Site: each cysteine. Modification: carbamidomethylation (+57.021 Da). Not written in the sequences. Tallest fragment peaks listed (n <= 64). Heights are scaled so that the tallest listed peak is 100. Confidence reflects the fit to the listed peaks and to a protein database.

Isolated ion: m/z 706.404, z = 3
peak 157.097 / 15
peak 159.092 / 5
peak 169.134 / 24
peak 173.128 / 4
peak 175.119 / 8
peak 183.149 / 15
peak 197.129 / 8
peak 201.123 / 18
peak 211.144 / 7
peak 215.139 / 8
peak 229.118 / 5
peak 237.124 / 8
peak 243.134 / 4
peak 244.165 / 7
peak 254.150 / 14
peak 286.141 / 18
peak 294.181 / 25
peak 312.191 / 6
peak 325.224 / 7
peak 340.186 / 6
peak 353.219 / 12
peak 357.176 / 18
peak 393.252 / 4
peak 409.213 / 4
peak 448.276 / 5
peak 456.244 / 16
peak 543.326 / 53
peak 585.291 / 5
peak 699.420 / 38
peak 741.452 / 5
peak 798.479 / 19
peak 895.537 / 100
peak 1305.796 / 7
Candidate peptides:
* GVEAVDLGAPITVPVGVPTLGR (90%)
PTMs: none; Bond coverage: 10 of 21
Fragment assignments:
895.537 y9
543.326 y5
699.420 y7
294.181 int. PIT-H2O
169.134 int. VP-CO
798.479 y8
286.141 b3
201.123 int. TV
357.176 b4
456.244 b5
157.097 b2
183.149 int. PI-CO
254.150 int. PVG
353.219 int. VPVG
215.139 int. IT
175.119 y1
197.129 int. VP
1305.796 y13
211.144 int. PI
312.191 int. PIT
448.276 y9++
229.118 int. VE
173.128 int. TV-CO

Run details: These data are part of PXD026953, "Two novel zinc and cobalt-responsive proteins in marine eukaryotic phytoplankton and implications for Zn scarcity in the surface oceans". Sample conditions: organism: Thalassiosira pseudonana; strain: CCMP1335; material: whole cells; treatment: cobalt added (no zinc); time: log phase; medium: EDTA-buffered trace metal seawater medium. The digesting enzyme was trypsin. The instrument was Q Exactive.